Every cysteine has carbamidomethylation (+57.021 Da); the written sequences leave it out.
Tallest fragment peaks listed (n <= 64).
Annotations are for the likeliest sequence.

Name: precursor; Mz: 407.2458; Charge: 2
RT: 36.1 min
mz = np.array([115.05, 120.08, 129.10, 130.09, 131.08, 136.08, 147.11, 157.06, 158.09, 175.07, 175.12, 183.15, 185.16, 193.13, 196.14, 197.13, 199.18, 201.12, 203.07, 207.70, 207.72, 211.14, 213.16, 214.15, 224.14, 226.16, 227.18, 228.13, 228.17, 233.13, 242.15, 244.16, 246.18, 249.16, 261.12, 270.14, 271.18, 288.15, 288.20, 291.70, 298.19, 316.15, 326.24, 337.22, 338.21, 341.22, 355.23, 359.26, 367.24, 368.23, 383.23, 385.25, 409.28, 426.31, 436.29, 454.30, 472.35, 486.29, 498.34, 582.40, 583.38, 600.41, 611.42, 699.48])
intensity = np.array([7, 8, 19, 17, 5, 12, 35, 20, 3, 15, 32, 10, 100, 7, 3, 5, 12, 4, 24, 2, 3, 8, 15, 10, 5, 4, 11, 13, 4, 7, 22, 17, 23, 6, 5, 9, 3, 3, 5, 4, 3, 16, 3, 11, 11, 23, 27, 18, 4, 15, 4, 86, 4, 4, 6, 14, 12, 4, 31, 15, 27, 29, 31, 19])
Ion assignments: 158.09 -> y1-NH3, 175.07 -> a2, 175.12 -> y1, 203.07 -> b2, 271.18 -> y2-NH3, 288.15 -> a3, 288.20 -> y2, 316.15 -> b3, 367.24 -> y3-H2O, 368.23 -> y3-NH3, 385.25 -> y3, 498.34 -> y4, 611.42 -> y5
Peptide matches:
- SDLLPIR (confident, 98%)
Calculated monoisotopic mass: 812.4756 Da | Explained intensity: 29% | Cleavages seen: 5 of 6 | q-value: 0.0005 | Order taken from the database: S1-D2

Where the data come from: The digest was prepared with trypsin. Spectra from Q Exactive, fragmentation method HCD.